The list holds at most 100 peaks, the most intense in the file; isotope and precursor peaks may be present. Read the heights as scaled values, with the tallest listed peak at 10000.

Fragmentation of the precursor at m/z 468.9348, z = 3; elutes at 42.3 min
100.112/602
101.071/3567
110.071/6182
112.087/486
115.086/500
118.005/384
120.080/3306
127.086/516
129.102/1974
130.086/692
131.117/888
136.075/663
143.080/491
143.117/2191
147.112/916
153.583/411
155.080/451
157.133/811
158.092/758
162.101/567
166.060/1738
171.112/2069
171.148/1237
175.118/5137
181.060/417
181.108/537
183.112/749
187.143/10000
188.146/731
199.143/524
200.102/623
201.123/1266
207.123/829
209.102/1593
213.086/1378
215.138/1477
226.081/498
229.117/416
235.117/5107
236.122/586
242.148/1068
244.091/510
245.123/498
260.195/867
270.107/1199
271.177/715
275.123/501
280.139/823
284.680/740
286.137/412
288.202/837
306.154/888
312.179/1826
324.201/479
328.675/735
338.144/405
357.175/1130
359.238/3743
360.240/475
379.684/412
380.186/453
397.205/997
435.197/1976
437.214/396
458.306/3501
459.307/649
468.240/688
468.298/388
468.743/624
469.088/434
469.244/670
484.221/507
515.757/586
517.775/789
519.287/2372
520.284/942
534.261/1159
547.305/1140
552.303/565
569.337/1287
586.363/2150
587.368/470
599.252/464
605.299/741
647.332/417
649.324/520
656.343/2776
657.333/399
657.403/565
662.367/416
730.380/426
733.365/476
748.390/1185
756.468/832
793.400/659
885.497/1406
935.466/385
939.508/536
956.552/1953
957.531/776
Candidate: TLPHAEVAQVALR
ID confidence: secure, 99%
Modifications: none
Molecular formula: C62H105N19O18
Calculated monoisotopic mass: 1403.7885 Da
Mass error: -4.2 ppm
Bond coverage: 11 of 12
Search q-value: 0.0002
Neutral mass: 1403.783 Da
Fragment ions: 187.143 [a2]; 110.071 [H immonium]; 175.118 [y1]; 359.238 [y3]; 101.071 [Q immonium]; 458.306 [y4]; 586.363 [y5]; 435.197 [int. PHAE]; 956.552 [y9]; 215.138 [b2]; 569.337 [y5-NH3]; 748.390 [b7]; 534.261 [int. PHAEV]; 547.305 [y10 2+]; 520.284 [b5]; 306.154 [int. PHA]; 288.202 [y2]; 756.468 [y7]; 158.092 [y1-NH3]; 605.299 [int. PHAEVA]; 188.146 [a2 13C]; 271.177 [y2-NH3]; 459.307 [y4 13C]; 657.403 [y6]; 649.324 [b6]; 112.087 [R-NH3 immonium]; 360.240 [y3 13C]; 587.368 [y5 13C]; 730.380 [b7-H2O]; 338.144 [int. HAE]; 437.214 [int. HAEV]

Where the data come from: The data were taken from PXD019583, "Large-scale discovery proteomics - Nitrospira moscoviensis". Organism: Nitrospira moscoviensis. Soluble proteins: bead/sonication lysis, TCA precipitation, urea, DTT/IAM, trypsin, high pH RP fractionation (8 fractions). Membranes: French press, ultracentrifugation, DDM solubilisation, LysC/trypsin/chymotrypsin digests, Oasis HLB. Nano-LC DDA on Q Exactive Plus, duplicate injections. Recorded for this sample: run type: fraction series; strain: M-1; genome: NZ_CP011801.1; material: cells; medium: NOB mineral salts medium with nitrite; setting: membrane bioreactor, steady state; extract: soluble protein fraction, high pH reversed-phase fractionated; fraction: high pH fraction 5. Proteins were cut into peptides with trypsin.